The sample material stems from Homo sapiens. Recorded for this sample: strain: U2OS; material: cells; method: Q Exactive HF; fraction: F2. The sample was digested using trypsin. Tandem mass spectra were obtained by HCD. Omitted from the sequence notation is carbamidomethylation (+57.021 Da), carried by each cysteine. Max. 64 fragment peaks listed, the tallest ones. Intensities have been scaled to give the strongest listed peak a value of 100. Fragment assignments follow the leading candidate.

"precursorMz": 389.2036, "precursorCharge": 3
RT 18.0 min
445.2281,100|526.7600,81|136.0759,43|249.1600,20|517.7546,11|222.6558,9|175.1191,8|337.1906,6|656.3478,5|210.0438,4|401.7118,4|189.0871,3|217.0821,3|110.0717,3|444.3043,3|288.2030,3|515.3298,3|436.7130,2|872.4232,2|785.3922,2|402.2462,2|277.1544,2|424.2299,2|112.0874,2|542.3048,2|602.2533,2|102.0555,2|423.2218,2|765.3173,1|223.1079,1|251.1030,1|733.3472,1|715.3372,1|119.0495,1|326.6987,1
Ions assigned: y_1 +R (175.12), y_2 +L (288.20), y_3 +R (444.30), y_3^2 (222.66), y_5^2 +ND (337.19), y_6^2 +E (401.71), y_7^2 +S (445.23), y_8^2 +Y (526.76), b_2 +LY (277.15), y_4-NH3 (542.30), y_5-NH3 (656.35), y_6-NH3 (785.39), y_7-NH3 (872.42), y_7-NH3^2 (436.71), y_8-H2O^2 (517.75), a_2 (249.16), int SE-CO (189.09), int SE (217.08), int YS-CO (223.11), int YS (251.10), imm. E (102.06), imm. R-NH3 (112.09), imm. Y (136.08)
Interpretation: LYSENDRLR
Confidence: 0.99
Mods: none
Monoisotopic mass: 1164.5887 Da
Bonds covered: 7 of 8
Taxon: Homo sapiens
Neutral mass: 1164.589 Da
Stretches of unproven order: N5-D6